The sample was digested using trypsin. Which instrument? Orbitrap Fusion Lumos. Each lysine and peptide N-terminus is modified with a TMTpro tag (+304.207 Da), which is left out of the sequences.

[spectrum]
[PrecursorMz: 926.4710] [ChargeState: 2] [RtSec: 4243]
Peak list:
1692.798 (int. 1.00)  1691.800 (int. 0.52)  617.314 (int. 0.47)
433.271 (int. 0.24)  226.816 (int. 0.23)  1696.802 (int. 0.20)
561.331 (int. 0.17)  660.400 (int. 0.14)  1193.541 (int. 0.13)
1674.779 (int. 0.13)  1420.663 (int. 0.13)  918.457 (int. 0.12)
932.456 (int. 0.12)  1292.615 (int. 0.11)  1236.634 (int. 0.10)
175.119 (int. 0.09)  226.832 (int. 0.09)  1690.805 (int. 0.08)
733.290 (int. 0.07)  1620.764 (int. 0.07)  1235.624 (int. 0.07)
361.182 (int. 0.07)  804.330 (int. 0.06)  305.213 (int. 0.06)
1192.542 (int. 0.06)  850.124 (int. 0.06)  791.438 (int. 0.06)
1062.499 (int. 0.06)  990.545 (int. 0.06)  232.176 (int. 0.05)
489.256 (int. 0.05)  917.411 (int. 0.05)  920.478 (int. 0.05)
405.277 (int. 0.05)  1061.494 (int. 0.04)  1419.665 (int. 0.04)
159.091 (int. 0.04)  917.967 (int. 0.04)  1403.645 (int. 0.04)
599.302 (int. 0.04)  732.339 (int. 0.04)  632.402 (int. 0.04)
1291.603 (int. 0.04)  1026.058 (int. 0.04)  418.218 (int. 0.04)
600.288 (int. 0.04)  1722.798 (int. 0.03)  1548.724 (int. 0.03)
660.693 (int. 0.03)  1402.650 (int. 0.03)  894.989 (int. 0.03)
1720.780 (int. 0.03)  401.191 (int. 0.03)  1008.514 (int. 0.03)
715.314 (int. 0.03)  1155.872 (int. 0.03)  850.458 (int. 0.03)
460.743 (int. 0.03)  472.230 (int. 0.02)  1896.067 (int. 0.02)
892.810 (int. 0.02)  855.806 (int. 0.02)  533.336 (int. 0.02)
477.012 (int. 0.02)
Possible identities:
- QQVMESLDQAGWR [99%]
Modifications: only the fixed ones
Calculated mass: 1850.9270 Da
Precursor error: +0.3 ppm
Explained intensity: 38%
Cleavages seen: 10 of 12
Precursor neutral mass: 1850.927 Da
Interpreted peaks:
- y5, 617.31
- b1, 433.27
- b2, 561.33
- b3, 660.40
- y8, 932.46
- b8 iso1, 1236.63
- y1, 175.12
- b8, 1235.62
- tag ion, 305.21
- y10, 1192.54
- b4, 791.44
- y9 iso1, 1062.50
- y4, 489.26
- b5, 920.48
- a1, 405.28
- y9, 1061.49
- y12, 1419.67
- imm. W, 159.09
- y12-NH3 iso1, 1403.65
- y6, 732.34
- a3, 632.40
- y11, 1291.60
- y3, 418.22
- y5-NH3, 600.29
- y12-NH3, 1402.65
- y3-NH3, 401.19
- y6-NH3, 715.31
- y4-NH3, 472.23
- a2, 533.34